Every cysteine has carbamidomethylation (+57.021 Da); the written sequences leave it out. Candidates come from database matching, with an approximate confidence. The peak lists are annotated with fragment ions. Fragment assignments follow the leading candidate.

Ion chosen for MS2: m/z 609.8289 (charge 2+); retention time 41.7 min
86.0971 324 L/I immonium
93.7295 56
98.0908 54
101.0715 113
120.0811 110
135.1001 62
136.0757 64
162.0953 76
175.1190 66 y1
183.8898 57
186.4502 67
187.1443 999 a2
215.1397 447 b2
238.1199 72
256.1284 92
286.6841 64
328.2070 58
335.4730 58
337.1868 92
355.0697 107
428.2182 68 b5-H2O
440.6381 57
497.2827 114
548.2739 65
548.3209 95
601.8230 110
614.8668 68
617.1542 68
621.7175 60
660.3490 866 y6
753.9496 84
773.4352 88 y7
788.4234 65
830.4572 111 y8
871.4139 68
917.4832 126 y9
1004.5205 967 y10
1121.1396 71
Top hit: TLSSGLPMGSLR 99%
Calculated mass: 1217.6438 Da; Precursor mass error: -0.5 ppm; Bonds covered: 6 of 11; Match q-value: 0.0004; Source protein: Sll1675 protein (sll1675, P72786); Protein positions: 2-13; Residues the ladder does not order: T1-L2, P7-L11

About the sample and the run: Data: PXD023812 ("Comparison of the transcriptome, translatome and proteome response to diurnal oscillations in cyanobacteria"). Species sampled: Synechocystis sp. PCC 6803 substr. GT-I. The sample: strain: PCC 6803 substrain GT-I; material: cells; medium: BG-11; setting: turbidostat photobioreactor, artificial day-night light regime, 7% CO2. Digestion was done with trypsin. Fragmentation was carried out by HCD, with Q Exactive HF as the instrument.